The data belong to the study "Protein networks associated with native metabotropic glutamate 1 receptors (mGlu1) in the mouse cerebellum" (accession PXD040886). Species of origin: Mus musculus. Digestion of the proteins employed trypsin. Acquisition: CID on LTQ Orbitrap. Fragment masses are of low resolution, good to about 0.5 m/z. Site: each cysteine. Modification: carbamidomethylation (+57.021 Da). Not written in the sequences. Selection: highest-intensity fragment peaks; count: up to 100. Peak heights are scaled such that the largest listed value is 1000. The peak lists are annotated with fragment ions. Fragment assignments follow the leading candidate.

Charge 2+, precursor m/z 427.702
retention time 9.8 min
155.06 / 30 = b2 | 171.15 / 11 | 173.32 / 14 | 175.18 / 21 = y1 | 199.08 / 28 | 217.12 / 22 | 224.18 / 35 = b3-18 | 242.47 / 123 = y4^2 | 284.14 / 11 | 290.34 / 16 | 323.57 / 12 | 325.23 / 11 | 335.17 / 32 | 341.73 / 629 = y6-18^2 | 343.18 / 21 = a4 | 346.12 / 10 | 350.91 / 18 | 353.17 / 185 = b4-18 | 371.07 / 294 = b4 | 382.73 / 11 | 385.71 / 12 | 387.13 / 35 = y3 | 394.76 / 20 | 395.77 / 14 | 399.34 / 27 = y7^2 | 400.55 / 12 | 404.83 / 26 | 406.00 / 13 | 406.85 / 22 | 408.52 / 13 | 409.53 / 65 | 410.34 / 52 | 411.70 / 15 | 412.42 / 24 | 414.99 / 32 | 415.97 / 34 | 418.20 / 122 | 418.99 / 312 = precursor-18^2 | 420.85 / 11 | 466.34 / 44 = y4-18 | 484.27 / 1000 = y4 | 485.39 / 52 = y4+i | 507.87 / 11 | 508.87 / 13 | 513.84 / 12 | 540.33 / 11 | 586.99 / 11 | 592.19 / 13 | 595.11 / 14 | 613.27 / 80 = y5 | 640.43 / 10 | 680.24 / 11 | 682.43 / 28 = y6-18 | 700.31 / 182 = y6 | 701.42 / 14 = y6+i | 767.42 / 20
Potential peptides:
  GPSEPPDR	high, 99%
PTMs: none
Chemical formula: C35H55N11O14
Theoretical neutral mass: 853.3930 Da
Share of listed intensity explained: 79%
From protein: Gamma-aminobutyric acid type B receptor subunit 1 (Gabbr1, Q9WV18)
Residues: 940-947
Residues whose order the peaks leave open: P6-D7